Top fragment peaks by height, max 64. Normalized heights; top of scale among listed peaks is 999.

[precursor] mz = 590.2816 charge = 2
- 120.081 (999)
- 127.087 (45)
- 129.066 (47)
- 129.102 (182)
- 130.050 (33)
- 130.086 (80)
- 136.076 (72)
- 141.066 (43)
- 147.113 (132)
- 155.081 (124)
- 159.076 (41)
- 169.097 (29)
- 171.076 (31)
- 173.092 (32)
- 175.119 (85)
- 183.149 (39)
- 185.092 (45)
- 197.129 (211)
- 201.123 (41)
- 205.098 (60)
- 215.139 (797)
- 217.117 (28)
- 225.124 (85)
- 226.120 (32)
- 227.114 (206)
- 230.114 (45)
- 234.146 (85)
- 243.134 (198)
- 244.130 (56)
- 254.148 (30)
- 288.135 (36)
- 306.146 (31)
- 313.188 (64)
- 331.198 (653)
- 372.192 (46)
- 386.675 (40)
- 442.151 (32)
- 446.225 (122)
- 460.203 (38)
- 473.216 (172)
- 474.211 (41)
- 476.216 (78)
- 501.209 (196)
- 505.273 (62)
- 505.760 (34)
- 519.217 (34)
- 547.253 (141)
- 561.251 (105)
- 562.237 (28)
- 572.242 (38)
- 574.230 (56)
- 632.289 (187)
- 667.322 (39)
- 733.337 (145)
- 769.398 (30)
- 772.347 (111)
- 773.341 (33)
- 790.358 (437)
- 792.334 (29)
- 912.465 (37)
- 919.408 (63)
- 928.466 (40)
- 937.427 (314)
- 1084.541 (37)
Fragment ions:
| m/z | ion |
|---|---|
| 120.081 | imm F |
| 129.102 | y1-H2O |
| 130.086 | y1-NH3 |
| 141.066 | int GT-H2O |
| 147.113 | y1 |
| 155.081 | int TA-H2O |
| 159.076 | int GT |
| 173.092 | int TA |
| 185.092 | int PS |
| 205.098 | int FG |
| 215.139 | a2 |
| 217.117 | y2-NH3 |
| 225.124 | b2-H2O |
| 230.114 | int GTA |
| 234.146 | y2 |
| 243.134 | b2 |
| 288.135 | int FGT-H2O |
| 306.146 | int FGT |
| 313.188 | y3-H2O |
| 331.198 | y3 |
| 372.192 | b3-H2O |
| 386.675 | y8-H2O 2+ |
| 446.225 | y4 |
| 561.251 | y5 |
| 632.289 | y6 |
| 733.337 | y7 |
| 772.347 | y8-H2O |
| 790.358 | y8 |
| 919.408 | y9-H2O |
| 937.427 | y9 |
Peptide: ELFGTADDPSK
How sure: 99%
Alternatives: none close
Calculated mass: 1178.5455 Da
Backbone bonds with an ion: 9 of 10
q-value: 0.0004

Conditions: The sample derives from Sporothrix sp. Proteins were subjected to digestion with trypsin. Recorded with HCD fragmentation (instrument: Orbitrap Exploris 480).